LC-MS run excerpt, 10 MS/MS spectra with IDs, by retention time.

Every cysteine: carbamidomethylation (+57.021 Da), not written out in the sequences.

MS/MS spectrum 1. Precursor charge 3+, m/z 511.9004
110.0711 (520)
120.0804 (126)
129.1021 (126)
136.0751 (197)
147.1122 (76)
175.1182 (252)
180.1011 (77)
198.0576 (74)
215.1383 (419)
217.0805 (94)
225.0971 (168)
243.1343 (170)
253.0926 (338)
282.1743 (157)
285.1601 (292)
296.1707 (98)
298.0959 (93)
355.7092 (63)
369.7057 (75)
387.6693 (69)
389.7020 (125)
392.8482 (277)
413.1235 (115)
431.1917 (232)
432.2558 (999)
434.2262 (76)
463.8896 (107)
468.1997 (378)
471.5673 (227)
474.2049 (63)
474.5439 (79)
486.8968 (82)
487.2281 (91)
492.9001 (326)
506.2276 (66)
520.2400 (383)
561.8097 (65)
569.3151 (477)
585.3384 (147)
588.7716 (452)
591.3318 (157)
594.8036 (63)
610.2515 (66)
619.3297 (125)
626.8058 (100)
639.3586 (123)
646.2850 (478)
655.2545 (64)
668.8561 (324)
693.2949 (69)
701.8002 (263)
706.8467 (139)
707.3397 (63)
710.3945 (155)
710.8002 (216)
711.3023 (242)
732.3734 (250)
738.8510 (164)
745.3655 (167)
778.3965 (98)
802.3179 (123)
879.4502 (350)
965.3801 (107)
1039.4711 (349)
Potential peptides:
1) LEDHCFYHGTVR - 99%
Molecular formula: C67H96N20O20S
Precursor error: -2.4 ppm
Fragment matches: 110.0711 is H immonium; 120.0804 is F immonium; 136.0751 is Y immonium; 175.1182 is y1+; 215.1383 is a2+; 225.0971 is internal DH-CO; 243.1343 is b2+; 253.0926 is internal DH; 285.1601 is y5++; 298.0959 is internal HC; 392.8482 is y9+++; 413.1235 is internal DHC; 431.1917 is y10+++; 432.2558 is y4+; 474.2049 is y11+++; 474.5439 is y11+++ isotope; 506.2276 is parent-NH3+++; 520.2400 is y8++; 569.3151 is y5+; 588.7716 is y9++; 646.2850 is y10++; 655.2545 is b5+; 701.8002 is y11-H2O++; 710.8002 is y11++; 711.3023 is y11++ isotope; 732.3734 is y6+; 802.3179 is b6+; 879.4502 is y7+; 965.3801 is b7+; 1039.4711 is y8+

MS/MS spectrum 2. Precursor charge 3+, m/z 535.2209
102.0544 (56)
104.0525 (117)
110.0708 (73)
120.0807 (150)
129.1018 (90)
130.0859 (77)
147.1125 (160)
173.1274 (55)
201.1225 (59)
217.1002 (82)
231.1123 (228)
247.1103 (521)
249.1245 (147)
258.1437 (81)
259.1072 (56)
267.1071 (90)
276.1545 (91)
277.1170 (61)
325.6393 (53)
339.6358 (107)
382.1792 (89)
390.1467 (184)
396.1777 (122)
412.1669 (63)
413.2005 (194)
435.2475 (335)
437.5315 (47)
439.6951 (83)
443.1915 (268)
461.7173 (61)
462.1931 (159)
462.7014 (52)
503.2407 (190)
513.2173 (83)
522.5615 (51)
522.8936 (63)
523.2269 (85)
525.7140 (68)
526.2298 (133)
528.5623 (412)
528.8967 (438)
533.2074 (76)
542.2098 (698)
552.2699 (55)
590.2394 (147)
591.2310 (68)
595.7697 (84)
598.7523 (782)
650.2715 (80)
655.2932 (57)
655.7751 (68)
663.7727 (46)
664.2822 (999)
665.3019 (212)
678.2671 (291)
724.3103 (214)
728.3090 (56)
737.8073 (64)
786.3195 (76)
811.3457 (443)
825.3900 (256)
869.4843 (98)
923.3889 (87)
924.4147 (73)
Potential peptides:
1) EFMLCHDEEHEK - 99%
Molecular formula: C67H98N18O24S2
Precursor error: -2.1 ppm
Fragment matches: 102.0544 is a1+; 104.0525 is M immonium; 110.0708 is H immonium; 120.0807 is F immonium; 129.1018 is y1-H2O+; 130.0859 is y1-NH3+; 147.1125 is y1+; 249.1245 is a2+; 258.1437 is y2-H2O+; 259.1072 is b2-H2O+; 267.1071 is internal EH; 276.1545 is y2+; 277.1170 is b2+; 390.1467 is b3-H2O+; 462.1931 is y7++; 533.2074 is y8-H2O++; 542.2098 is y8++; 590.2394 is y9-NH3++; 598.7523 is y9++; 737.8073 is y11++; 786.3195 is y6+; 923.3889 is y7+

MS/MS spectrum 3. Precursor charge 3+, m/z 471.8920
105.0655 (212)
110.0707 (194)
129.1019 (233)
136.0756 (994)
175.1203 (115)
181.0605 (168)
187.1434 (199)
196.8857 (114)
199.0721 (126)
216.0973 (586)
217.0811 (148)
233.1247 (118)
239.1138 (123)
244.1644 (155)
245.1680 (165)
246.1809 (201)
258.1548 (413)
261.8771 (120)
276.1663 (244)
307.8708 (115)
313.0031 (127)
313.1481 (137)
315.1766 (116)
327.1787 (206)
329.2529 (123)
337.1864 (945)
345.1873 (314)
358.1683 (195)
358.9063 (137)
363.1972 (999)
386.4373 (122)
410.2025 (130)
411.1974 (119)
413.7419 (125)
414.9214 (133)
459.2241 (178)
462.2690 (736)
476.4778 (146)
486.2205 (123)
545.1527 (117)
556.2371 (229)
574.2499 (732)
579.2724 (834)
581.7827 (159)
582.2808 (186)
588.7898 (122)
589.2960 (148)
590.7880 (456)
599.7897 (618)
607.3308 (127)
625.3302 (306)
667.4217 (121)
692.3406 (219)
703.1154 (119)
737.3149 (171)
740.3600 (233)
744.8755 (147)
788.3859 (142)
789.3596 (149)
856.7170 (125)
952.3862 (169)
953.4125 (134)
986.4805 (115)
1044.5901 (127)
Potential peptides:
1) SQPPYTDYVSTR - 99%
Molecular formula: C62H92N16O22
Precursor error: -2.1 ppm
Fragment matches: 136.0756 is Y immonium; 175.1203 is y1+; 199.0721 is b2-NH3+; 216.0973 is b2+; 217.0811 is internal TD; 258.1548 is y2-H2O+; 276.1663 is y2+; 313.1481 is b3+; 345.1873 is y3-H2O+; 363.1972 is y3+; 410.2025 is b4+; 459.2241 is internal PPYT; 462.2690 is y4+; 556.2371 is b5-NH3+; 574.2499 is internal PPYTD; 590.7880 is y10-H2O++; 599.7897 is y10++; 625.3302 is y5+; 737.3149 is internal PPYTDY; 740.3600 is y6+

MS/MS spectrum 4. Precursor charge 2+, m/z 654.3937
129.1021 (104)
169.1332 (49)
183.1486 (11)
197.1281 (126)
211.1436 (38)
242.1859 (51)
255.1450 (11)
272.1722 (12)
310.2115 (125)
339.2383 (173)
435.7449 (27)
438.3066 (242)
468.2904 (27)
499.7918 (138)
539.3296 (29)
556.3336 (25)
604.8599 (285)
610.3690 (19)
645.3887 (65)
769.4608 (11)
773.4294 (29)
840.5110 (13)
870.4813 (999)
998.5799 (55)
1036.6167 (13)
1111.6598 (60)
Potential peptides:
1) VPLKPYAAPVPR - 99%
Molecular formula: C63H102N16O14
Precursor error: -2.5 ppm
Fragment matches: 169.1332 is a2+; 183.1486 is internal PL-CO; 197.1281 is b2+; 211.1436 is internal PL; 242.1859 is internal LK; 255.1450 is y2-NH3+; 272.1722 is y2+; 310.2115 is b3+; 339.2383 is internal PLK; 435.7449 is y8++; 438.3066 is b4+; 468.2904 is y4+; 499.7918 is y9++; 539.3296 is y5+; 556.3336 is y10++; 604.8599 is y11++; 610.3690 is y6+; 645.3887 is parent-H2O++; 769.4608 is b7+; 773.4294 is y7+; 870.4813 is y8+; 998.5799 is y9+; 1036.6167 is b10+; 1111.6598 is y10+

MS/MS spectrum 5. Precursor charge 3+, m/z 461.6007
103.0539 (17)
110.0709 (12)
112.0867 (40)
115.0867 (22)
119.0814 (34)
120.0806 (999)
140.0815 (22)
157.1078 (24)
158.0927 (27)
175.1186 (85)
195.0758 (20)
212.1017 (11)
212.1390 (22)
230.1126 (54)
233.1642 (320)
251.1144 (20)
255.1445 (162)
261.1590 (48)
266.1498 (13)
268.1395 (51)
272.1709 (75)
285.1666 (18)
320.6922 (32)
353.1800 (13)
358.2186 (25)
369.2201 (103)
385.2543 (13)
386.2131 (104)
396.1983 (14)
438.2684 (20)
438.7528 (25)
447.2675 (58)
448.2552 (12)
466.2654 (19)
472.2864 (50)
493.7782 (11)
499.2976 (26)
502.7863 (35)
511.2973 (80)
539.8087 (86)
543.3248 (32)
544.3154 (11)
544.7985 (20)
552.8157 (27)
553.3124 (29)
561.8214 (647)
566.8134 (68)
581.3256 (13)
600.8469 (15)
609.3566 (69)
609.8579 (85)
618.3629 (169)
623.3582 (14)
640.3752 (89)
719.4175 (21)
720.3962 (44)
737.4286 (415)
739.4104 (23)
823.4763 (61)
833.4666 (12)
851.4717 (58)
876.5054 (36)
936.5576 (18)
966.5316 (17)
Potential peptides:
1) FLTQRPPASLPR - 99%
Molecular formula: C63H103N19O16
Precursor error: -2.0 ppm
Fragment matches: 112.0867 is R-NH3 immonium; 120.0806 is F immonium; 157.1078 is y1-H2O+; 158.0927 is y1-NH3+; 175.1186 is y1+; 212.1017 is internal TQ-H2O; 230.1126 is internal TQ; 233.1642 is a2+; 255.1445 is y2-NH3+; 261.1590 is b2+; 266.1498 is internal PPA; 272.1709 is y2+; 285.1666 is internal QR; 320.6922 is y6++; 353.1800 is internal PPAS; 369.2201 is y7++; 385.2543 is y3+; 386.2131 is internal TQR; 438.7528 is y8-NH3++; 447.2675 is y8++; 466.2654 is internal PPASL; 472.2864 is y4+; 499.2976 is internal LTQR; 502.7863 is y9-NH3++; 511.2973 is y9++; 543.3248 is y5+; 552.8157 is y10-H2O++; 553.3124 is y10-NH3++; 561.8214 is y10++; 609.3566 is y11-H2O++; 609.8579 is y11-H2O++ isotope; 618.3629 is y11++; 640.3752 is y6+; 719.4175 is y7-H2O+; 720.3962 is y7-NH3+; 737.4286 is y7+; 876.5054 is y8-NH3+

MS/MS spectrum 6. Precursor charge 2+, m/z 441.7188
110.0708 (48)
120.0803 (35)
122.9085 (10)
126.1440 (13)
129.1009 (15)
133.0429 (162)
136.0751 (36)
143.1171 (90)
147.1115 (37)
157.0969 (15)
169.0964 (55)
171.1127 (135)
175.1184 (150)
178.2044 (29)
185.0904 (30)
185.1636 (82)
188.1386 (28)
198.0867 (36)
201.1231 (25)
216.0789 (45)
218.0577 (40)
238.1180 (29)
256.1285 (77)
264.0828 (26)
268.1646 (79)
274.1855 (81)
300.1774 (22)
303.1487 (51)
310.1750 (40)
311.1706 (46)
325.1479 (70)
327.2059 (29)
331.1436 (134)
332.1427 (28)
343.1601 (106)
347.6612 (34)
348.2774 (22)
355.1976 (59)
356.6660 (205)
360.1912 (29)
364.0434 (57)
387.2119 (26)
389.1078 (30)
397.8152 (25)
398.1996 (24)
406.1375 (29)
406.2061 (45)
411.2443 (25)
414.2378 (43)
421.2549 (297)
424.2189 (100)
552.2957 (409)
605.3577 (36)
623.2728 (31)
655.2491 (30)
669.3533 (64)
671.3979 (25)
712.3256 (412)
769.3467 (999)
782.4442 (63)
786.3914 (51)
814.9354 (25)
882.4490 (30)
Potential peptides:
1) LGCMFVR - 99%
Molecular formula: C38H63N11O9S2
Precursor error: -2.4 ppm
Fragment matches: 120.0803 is F immonium; 133.0429 is C(cam) immonium; 143.1171 is a2+; 171.1127 is b2+; 175.1184 is y1+; 218.0577 is internal GC; 274.1855 is y2+; 303.1487 is a3+; 331.1436 is b3+; 356.6660 is y5++; 421.2549 is y3+; 552.2957 is y4+; 712.3256 is y5+; 769.3467 is y6+

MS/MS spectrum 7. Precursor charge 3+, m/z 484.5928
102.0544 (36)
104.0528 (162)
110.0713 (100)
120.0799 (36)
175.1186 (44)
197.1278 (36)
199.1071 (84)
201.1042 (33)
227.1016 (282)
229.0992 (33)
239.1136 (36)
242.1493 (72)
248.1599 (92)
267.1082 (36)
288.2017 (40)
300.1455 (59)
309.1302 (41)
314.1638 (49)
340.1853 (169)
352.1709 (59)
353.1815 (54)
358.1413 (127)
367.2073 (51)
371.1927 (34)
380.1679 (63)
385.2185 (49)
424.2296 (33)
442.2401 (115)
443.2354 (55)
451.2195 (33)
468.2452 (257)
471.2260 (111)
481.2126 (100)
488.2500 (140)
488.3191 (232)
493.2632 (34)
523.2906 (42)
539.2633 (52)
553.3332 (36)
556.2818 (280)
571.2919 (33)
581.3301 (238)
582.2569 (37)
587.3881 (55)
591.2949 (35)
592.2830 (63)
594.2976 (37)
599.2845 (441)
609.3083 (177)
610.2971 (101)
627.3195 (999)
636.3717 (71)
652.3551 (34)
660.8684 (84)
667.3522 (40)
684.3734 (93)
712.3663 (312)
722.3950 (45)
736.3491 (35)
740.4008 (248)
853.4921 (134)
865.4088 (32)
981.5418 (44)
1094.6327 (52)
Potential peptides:
1) MPELQLIANGHTK - 99%
Molecular formula: C63H106N18O19S
Precursor error: -2.5 ppm
Fragment matches: 102.0544 is E immonium; 104.0528 is M immonium; 110.0713 is H immonium; 199.1071 is internal PE-CO; 201.1042 is a2+; 227.1016 is internal PE; 229.0992 is b2+; 239.1136 is internal HT; 242.1493 is internal LQ; 248.1599 is y2+; 309.1302 is internal NGH; 314.1638 is y6++; 340.1853 is internal PEL; 353.1815 is internal ELQ-H2O; 358.1413 is b3+; 367.2073 is y3-H2O+; 371.1927 is internal ELQ; 380.1679 is internal ANGH; 385.2185 is y3+; 424.2296 is y4-H2O+; 442.2401 is y4+; 468.2452 is internal PELQ; 471.2260 is b4+; 539.2633 is y5-NH3+; 556.2818 is y5+; 571.2919 is a5+; 581.3301 is internal PELQL; 582.2569 is b5-NH3+; 594.2976 is b11-NH3++; 599.2845 is b5+; 609.3083 is y6-H2O+; 610.2971 is y6-NH3+; 627.3195 is y6+; 652.3551 is y12-NH3++; 660.8684 is y12++; 684.3734 is a6+; 712.3663 is b6+; 722.3950 is y7-H2O+; 740.4008 is y7+; 853.4921 is y8+; 981.5418 is y9+; 1094.6327 is y10+

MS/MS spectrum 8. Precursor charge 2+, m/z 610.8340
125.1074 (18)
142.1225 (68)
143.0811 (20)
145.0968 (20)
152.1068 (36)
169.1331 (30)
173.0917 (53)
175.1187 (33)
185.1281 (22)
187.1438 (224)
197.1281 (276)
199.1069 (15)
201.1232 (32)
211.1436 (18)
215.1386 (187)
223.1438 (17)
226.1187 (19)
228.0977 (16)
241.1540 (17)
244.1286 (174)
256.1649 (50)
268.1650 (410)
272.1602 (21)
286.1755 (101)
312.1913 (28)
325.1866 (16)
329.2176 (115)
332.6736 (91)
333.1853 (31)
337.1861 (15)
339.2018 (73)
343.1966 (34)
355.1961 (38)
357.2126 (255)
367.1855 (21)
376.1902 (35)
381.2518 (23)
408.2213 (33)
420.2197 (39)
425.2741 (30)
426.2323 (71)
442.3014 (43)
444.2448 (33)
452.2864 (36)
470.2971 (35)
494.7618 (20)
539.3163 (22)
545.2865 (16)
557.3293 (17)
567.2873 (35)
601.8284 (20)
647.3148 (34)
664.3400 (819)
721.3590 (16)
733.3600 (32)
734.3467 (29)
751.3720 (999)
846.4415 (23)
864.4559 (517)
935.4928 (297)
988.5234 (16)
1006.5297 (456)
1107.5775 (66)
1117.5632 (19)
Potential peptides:
1) LTAALSPFSGTR - 99%
Molecular formula: C54H89N15O17
Precursor error: -2.2 ppm
Fragment matches: 143.0811 is internal AA; 145.0968 is internal TA-CO; 173.0917 is internal TA; 175.1187 is y1+; 185.1281 is internal AL; 187.1438 is a2+; 197.1281 is b2-H2O+; 201.1232 is internal LS; 215.1386 is b2+; 226.1187 is internal TAA-H2O; 244.1286 is internal TAA; 256.1649 is internal AAL; 268.1650 is b3-H2O+; 272.1602 is internal ALS; 286.1755 is b3+; 329.2176 is a4+; 332.6736 is y6++; 333.1853 is y3+; 339.2018 is b4-H2O+; 343.1966 is internal AALS; 357.2126 is b4+; 367.1855 is y7-H2O++; 376.1902 is y7++; 420.2197 is y4+; 442.3014 is a5+; 452.2864 is b5-H2O+; 470.2971 is b5+; 494.7618 is y10-H2O++; 539.3163 is b6-H2O+; 545.2865 is y11-H2O++; 557.3293 is b6+; 567.2873 is y5+; 601.8284 is parent-H2O++; 647.3148 is y6-NH3+; 664.3400 is y6+; 733.3600 is y7-H2O+; 734.3467 is y7-NH3+; 751.3720 is y7+; 846.4415 is y8-H2O+; 864.4559 is y8+; 935.4928 is y9+; 988.5234 is y10-H2O+; 1006.5297 is y10+; 1107.5775 is y11+

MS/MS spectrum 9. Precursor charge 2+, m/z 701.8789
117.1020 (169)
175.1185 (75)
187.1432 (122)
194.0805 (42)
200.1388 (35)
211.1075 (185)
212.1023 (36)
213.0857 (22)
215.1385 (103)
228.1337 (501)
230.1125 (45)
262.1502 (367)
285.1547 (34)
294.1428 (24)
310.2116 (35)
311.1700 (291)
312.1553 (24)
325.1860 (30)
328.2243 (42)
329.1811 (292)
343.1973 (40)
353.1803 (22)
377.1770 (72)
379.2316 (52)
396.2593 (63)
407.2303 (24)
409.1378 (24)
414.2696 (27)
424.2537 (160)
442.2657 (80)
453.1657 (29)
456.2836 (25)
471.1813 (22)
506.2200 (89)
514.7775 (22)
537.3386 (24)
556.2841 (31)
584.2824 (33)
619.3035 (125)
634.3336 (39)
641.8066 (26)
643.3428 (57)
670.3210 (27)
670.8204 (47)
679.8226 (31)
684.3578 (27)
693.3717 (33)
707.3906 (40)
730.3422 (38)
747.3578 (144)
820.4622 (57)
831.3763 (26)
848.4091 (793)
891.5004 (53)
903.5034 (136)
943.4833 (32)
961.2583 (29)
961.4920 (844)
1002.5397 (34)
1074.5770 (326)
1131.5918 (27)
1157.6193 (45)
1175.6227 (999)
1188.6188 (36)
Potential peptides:
1) VQTIITQLEDSR - 99%
Molecular formula: C59H103N17O22
Precursor error: -2.2 ppm
Fragment matches: 175.1185 is y1+; 187.1432 is internal TI-CO; 200.1388 is a2+; 211.1075 is b2-NH3+; 212.1023 is internal QT-H2O; 215.1385 is internal TI; 228.1337 is b2+; 230.1125 is internal QT; 262.1502 is y2+; 310.2116 is internal TII-H2O; 311.1700 is b3-H2O+; 312.1553 is b3-NH3+; 325.1860 is internal QTI-H2O; 328.2243 is internal TII; 329.1811 is b3+; 343.1973 is internal QTI; 377.1770 is y3+; 414.2696 is a4+; 424.2537 is b4-H2O+; 442.2657 is b4+; 456.2836 is internal QTII; 506.2200 is y4+; 537.3386 is b5-H2O+; 619.3035 is y5+; 643.3428 is y11-H2O++; 693.3717 is parent-NH3++; 747.3578 is y6+; 831.3763 is y7-NH3+; 848.4091 is y7+; 943.4833 is y8-H2O+; 961.4920 is y8+; 1074.5770 is y9+; 1157.6193 is y10-H2O+; 1175.6227 is y10+

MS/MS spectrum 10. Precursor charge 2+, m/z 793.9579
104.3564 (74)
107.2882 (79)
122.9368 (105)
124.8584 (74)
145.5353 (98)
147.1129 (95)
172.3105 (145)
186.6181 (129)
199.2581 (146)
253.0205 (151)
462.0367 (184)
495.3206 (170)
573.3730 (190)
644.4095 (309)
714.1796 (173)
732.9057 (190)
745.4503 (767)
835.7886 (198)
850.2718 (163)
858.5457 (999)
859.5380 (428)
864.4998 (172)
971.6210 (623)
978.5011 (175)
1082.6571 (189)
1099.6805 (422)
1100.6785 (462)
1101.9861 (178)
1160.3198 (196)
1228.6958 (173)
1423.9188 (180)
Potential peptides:
1) ISSAEQILTALVVSR - 90%
Molecular formula: C69H123N19O23
Precursor error: -1.7 ppm
Fragment matches: 573.3730 is y5+; 644.4095 is y6+; 745.4503 is y7+; 858.5457 is y8+; 971.6210 is y9+; 1082.6571 is y10-NH3+; 1099.6805 is y10+; 1100.6785 is y10+ isotope

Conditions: The sample: run type: standard. Fragmented by HCD. Source: synthetic peptides.